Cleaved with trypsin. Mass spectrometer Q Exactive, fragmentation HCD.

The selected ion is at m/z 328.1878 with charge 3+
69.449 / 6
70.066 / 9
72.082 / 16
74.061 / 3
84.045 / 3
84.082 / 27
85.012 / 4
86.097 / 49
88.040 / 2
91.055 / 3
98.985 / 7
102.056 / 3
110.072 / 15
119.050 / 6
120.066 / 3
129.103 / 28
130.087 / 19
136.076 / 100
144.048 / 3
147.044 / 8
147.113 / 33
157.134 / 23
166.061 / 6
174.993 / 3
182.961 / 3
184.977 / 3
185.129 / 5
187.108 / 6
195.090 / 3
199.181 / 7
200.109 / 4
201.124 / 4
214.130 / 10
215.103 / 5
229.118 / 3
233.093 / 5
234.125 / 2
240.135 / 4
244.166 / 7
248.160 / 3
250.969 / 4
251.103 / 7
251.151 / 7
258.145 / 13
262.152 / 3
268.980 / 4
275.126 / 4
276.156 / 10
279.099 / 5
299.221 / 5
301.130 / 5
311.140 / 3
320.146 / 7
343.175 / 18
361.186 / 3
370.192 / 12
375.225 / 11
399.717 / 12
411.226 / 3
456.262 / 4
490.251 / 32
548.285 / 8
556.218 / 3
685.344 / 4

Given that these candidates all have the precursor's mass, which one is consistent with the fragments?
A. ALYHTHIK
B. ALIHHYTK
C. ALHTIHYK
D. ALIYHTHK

It is B, ALIHHYTK.

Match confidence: 0.99
Interpreted peaks: 147.113 = y1, 74.061 = y1^2, 248.160 = y2, 411.226 = y3, 548.285 = y4, 685.344 = y5, 343.175 = y5^2, 229.118 = y5^3, 399.717 = y6^2, 456.262 = y7^2, 185.129 = b2, 129.103 = y1-18, 130.087 = y1-17, 157.134 = a2, 251.151 = internal IH, 275.126 = internal HH, 301.130 = internal HY, 84.082 = Imm-K-17, 86.097 = Imm-L/I, 110.072 = Imm-H, 136.076 = Imm-Y